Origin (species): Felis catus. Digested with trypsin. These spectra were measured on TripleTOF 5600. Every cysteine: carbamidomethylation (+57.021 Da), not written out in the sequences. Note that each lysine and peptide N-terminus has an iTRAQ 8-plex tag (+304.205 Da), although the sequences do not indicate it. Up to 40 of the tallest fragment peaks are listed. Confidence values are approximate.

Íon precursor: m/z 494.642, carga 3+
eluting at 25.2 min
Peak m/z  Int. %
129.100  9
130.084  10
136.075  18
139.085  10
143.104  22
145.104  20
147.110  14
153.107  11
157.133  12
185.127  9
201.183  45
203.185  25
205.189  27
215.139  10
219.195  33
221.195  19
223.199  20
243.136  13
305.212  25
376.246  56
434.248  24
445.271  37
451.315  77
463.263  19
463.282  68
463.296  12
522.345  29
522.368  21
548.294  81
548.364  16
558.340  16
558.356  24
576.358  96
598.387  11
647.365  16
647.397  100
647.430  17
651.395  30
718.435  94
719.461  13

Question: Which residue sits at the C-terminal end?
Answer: It is lysine (K).

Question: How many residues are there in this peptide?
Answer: The peptide has 9 residues.

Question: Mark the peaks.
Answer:
- 157.133: IA-CO internal
- 185.127: IA internal
- 305.212: tag ion
- 376.246: b1
- 445.271: b2-H2O
- 451.315: y1
- 463.282: b2
- 522.345: y2
- 548.364: a3
- 558.356: b3-H2O
- 576.358: b3
- 647.397: b4
- 651.395: y3
- 718.435: b5

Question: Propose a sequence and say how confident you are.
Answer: ASIAALEAK
ID confidence: 0.99
Lower-ranked matches: none in contention

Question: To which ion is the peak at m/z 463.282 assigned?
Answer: Assignment for m/z 463.282: b2, i.e. the first 2 residues (AS), charge 1+.

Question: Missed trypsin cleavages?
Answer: No site was missed.

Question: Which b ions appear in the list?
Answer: b1, b2, b3, b4 and b5.

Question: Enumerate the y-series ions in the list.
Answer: y1, y2 and y3.